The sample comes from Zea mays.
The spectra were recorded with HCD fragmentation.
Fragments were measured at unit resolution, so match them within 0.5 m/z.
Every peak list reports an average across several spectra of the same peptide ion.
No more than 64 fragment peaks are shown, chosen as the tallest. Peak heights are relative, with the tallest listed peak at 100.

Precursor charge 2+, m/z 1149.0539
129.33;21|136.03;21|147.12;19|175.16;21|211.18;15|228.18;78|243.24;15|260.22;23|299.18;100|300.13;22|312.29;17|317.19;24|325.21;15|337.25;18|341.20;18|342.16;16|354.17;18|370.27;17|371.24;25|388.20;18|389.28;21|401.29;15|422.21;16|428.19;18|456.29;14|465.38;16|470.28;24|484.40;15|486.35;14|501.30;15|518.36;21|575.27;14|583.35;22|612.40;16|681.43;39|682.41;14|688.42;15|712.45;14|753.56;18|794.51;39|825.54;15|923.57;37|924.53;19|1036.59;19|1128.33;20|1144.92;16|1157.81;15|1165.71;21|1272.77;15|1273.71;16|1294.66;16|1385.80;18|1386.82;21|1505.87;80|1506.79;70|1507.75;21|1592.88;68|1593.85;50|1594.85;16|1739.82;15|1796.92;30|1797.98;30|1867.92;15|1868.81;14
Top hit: LNAMAGFSPNEEIELYEEIK
Assignment confidence: confident
Monoisotopic mass: 2296.0933 Da
Order not fixed by the main ion series: L1-N2, P9-N10
Assigned peaks: 136.03: immonium Y, 147.12: y1, 211.18: b2-NH3, 228.18: b2, 243.24: y2-NH3, 260.22: y2, 299.18: b3, 371.24: y3-H2O, 389.28: y3, 484.40: b5-NH3, 501.30: b5, 518.36: y4, 681.43: y5, 682.41: y5 isotope, 688.42: b7-NH3, 753.56: y12++, 794.51: y6, 923.57: y7, 924.53: y7 isotope, 1036.59: y8, 1165.71: y9, 1294.66: y10, 1505.87: y12, 1506.79: y12 isotope, 1592.88: y13, 1593.85: y13 isotope, 1739.82: y14, 1796.92: y15, 1797.98: y15 isotope, 1867.92: y16, 1868.81: y16 isotope